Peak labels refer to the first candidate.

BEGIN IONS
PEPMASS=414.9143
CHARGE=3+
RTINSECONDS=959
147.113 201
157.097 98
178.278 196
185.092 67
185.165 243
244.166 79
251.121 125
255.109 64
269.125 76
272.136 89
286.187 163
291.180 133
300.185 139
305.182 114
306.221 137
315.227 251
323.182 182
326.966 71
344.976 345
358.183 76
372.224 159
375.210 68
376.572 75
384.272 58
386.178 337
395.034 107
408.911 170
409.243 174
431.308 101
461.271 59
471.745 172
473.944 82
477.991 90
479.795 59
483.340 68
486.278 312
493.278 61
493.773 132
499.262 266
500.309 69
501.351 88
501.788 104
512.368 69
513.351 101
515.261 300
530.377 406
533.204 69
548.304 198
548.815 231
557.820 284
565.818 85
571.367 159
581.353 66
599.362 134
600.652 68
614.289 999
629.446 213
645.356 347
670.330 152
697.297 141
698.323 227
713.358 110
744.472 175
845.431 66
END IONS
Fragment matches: 147.113 is y1, 431.308 is y3, 530.377 is y4, 629.446 is y5, 315.227 is y5++, 744.472 is y6, 376.572 is y9+++, 272.136 is b2, 386.178 is b3, 499.262 is b4, 614.289 is b5, 713.358 is b6, 548.815 is b9++, 512.368 is y4-H2O, 513.351 is y4-NH3, 255.109 is b2-NH3, 358.183 is a3, 408.911 is parent-H2O+++, 409.243 is parent-NH3+++, 384.272 is internal VRK, 483.340 is internal VVRK
Shortlist: {"DRNLDVVRKK": "99%"}
Monoisotopic mass: 1241.7204 Da; Share of listed intensity explained: 41%; Bonds covered: 8 of 9; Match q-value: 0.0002; Order not fixed by the main ion series: R8-K9
Looks chimeric with: GRSGKLPSGVSAK, 3+, precursor 415.24. Ions: 305.182 is y3, 461.271 is y5, 486.278 is b5, 548.304 is y6, 599.362 is b6, 645.356 is y7

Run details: The study covers Homo sapiens and Mus musculus. Conditions of this sample: genotype: JMJD5 wild type. Proteolysis: trypsin. MS/MS on Orbitrap Fusion Lumos, fragmentation by HCD.